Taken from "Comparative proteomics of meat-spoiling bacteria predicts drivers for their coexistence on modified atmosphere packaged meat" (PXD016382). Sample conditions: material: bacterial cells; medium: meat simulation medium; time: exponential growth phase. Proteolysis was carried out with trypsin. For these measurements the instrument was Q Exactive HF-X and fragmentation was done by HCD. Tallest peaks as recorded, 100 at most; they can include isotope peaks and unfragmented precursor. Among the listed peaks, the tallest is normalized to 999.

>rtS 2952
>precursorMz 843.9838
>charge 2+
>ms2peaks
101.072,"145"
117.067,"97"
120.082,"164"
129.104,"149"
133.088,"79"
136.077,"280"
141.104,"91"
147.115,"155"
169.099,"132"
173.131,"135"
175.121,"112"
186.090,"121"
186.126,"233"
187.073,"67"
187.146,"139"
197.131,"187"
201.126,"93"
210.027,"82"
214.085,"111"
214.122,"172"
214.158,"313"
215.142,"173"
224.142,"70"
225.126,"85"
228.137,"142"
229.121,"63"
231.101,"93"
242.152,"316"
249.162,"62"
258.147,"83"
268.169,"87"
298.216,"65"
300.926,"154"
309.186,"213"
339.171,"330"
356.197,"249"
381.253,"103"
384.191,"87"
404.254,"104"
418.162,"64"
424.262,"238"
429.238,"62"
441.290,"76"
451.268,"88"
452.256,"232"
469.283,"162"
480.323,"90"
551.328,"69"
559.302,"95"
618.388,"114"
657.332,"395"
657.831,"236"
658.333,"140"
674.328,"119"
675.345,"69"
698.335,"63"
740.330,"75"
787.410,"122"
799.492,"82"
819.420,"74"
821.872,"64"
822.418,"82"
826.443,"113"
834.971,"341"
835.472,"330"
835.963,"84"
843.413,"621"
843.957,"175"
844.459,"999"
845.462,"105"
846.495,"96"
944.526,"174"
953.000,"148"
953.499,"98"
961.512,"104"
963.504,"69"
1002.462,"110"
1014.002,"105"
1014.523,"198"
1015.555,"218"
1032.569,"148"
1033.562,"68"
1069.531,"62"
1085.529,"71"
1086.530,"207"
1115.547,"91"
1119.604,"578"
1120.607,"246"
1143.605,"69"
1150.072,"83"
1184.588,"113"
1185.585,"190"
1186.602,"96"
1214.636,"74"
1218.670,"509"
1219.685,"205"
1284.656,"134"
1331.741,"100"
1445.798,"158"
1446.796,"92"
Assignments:
147.115	y1
404.254	y3
618.388	y5
846.495	y7
1032.569	y9
1119.604	y10
1218.670	y11
1331.741	y12
1445.798	y13
242.152	b2
356.197	b3
469.283	b4
129.104	y1-H2O
258.147	y2-H2O
1015.555	y9-NH3
224.142	b2-H2O
225.126	b2-NH3
339.171	b3-NH3
451.268	b4-H2O
452.256	b4-NH3
551.328	b5-NH3
101.072	a1
214.158	a2
441.290	a4
834.971	parent-H2O(2+)
835.472	parent-H2O(2+) 13C
1120.607	y10 13C
1446.796	y13 13C
Best match: QLNIVSADIDTLKEK, high
Mods: none; Calculated monoisotopic mass: 1685.9200 Da; Precursor mass error: +19.6 ppm; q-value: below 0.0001